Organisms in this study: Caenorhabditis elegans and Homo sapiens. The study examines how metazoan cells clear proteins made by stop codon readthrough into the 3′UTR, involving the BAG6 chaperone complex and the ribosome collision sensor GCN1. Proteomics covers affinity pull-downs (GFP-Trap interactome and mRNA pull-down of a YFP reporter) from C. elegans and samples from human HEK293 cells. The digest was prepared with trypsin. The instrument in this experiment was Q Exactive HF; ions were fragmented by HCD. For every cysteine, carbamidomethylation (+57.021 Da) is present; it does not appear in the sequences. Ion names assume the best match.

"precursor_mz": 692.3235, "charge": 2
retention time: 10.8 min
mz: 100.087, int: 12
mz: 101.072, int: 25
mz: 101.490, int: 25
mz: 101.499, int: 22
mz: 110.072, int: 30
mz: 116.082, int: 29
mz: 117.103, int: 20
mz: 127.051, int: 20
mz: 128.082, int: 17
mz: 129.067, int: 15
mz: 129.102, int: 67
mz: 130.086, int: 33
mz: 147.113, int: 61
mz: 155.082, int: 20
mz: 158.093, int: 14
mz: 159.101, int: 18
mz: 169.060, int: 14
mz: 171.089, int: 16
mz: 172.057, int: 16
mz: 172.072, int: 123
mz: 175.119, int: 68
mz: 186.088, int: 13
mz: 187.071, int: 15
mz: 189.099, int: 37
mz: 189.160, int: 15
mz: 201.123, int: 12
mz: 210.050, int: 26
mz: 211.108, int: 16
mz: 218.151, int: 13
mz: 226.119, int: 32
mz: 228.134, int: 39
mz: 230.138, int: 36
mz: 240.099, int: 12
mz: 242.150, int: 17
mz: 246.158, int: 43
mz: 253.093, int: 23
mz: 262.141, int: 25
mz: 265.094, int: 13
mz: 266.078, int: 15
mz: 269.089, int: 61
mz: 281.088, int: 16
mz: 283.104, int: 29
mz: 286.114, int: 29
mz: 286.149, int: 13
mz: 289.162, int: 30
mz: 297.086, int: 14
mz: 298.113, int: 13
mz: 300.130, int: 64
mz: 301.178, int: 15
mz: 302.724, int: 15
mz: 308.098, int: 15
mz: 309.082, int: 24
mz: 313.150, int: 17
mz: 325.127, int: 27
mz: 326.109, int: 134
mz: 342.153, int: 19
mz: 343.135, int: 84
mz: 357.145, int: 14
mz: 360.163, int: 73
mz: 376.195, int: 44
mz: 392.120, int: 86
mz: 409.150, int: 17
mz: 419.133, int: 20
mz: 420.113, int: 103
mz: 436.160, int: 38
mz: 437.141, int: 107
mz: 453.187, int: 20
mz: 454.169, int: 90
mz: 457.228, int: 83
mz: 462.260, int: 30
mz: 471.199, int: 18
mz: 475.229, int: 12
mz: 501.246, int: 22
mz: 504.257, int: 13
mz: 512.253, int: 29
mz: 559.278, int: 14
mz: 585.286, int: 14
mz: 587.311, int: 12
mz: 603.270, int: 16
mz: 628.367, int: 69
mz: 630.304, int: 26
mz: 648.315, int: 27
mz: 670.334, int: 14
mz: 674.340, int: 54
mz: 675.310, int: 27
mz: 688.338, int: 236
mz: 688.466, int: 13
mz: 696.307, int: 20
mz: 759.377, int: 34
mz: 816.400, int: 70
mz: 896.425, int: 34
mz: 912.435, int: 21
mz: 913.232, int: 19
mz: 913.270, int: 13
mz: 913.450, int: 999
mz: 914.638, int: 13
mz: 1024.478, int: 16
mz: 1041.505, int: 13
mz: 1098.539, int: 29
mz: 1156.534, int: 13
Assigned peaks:
immonium Q	101.072
internal-GA	129.067
internal-PG	155.082
y1-NH3	158.093
b2	172.072
y1	175.119
internal-GQ	186.088
internal-QP	226.119
b3-NH3	269.089
b3	286.114
y3	289.162
internal-NGQ	300.130
internal-P[Oxidation]AQ	313.150
b4-H2O	325.127
b4-NH3	326.109
b4	343.135
y4	376.195
b5-H2O	453.187
b5-NH3	454.169
y10++	457.228
b5	471.199
y5	504.257
y11-H2O++	512.253
y7-H2O	670.334
y7	688.338
b8	696.307
y8	759.377
y9	816.400
y10-NH3	896.425
y10	913.450
y11-NH3	1024.478
y11	1041.505
y12	1098.539
Peptide: GNNGQPGAP[Oxidation]AQSGGR
Conf.: 0.75
Close rivals: none in contention